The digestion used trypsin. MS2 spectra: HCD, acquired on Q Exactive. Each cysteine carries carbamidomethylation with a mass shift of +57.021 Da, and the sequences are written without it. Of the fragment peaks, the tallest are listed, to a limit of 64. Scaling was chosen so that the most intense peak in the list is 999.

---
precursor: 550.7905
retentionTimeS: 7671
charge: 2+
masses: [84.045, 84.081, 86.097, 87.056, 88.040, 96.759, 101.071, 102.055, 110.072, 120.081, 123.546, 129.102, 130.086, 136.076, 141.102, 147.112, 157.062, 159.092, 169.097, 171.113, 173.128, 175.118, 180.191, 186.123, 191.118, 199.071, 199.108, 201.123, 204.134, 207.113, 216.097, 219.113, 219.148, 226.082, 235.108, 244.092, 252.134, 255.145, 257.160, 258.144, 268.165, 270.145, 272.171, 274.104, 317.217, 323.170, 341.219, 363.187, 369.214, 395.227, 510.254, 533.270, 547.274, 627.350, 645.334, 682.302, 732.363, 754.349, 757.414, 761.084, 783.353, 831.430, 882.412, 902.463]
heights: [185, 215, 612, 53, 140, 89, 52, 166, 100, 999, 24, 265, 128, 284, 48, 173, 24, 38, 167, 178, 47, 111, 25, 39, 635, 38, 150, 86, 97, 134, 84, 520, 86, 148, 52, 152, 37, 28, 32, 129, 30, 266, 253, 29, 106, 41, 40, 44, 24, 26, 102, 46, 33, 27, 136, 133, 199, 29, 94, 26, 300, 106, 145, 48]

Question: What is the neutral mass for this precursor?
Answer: Computed: 1099.566 Da. Method: (m/z − 1.00728) × 2.

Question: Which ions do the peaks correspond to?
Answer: 175.118 -> y1; 272.171 -> y2; 645.334 -> y5; 323.170 -> y5++; 732.363 -> y6; 831.430 -> y7; 902.463 -> y8; 199.108 -> b2; 270.145 -> b3; 369.214 -> b4; 255.145 -> y2-NH3; 252.134 -> b3-H2O; 171.113 -> a2; 341.219 -> a4; 258.144 -> int(AVS); 268.165 -> int(PAV); 84.045 -> imm. E-H2O; 102.055 -> imm. E; 120.081 -> imm. F

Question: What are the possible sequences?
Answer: TPAVSPFEPR
Match confidence: 99%
Likely interfering peptide: AFVTGDFSEK [z=2] - 147.112 -> y1; 219.113 -> b2; 363.187 -> y3; 510.254 -> y4; 682.302 -> y6; 783.353 -> y7; 882.412 -> y8